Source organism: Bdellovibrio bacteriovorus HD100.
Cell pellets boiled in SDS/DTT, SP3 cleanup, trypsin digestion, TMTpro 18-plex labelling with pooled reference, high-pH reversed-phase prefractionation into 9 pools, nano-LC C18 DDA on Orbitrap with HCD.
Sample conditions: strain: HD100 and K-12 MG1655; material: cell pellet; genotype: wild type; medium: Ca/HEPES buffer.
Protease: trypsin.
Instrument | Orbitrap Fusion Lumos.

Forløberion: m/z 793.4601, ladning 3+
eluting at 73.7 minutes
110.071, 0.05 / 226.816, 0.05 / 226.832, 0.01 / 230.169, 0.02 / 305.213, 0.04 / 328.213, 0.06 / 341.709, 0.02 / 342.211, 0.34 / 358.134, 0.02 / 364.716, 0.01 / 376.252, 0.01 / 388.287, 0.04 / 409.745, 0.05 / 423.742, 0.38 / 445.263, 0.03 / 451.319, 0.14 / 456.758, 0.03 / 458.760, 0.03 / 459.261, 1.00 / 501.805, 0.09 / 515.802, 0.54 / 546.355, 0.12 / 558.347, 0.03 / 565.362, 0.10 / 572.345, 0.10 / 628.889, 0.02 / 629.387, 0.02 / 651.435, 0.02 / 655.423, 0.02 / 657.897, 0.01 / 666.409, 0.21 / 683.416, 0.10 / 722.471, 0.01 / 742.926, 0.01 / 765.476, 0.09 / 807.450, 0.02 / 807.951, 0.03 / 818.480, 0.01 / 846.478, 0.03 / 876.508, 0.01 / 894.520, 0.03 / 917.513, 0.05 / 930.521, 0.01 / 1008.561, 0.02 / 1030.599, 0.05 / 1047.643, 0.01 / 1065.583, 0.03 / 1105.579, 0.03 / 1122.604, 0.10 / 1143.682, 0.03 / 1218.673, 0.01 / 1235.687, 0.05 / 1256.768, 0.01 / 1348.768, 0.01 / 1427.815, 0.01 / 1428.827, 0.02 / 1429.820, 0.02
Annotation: H immonium (110.071); tag ion (305.213); b4²⁺ (342.211); internal GGNE (358.134); b5²⁺ (423.742); y1 (451.319); b6²⁺ (459.261); b7²⁺ (515.802); b3 (546.355); y2 (565.362); b8²⁺ (572.345); b9²⁺ (628.889); b9²⁺ M+1 (629.387); a4 (655.423); y3 (666.409); b4 (683.416); b12²⁺ (742.926); y4 (765.476); b13²⁺ (807.450); b13²⁺ M+1 (807.951); a5 (818.480); b5 (846.478); y5-H2O (876.508); y5 (894.520); b6 (917.513); y6 (1008.561); b7 (1030.599); y7 (1065.583); y8-NH3 (1105.579); y8 (1122.604); b8 (1143.682); y9-NH3 (1218.673); y9 (1235.687); b9 (1256.768); y10 (1348.768)
Peptide: [+304.2071]-LGAHYALILGGNEVTNK[+304.2071]
Assignment confidence: 50%
Other possibilities: [+304.2071]-IGAHYALILGGNEVTNK[+304.2071] (prob. 50%)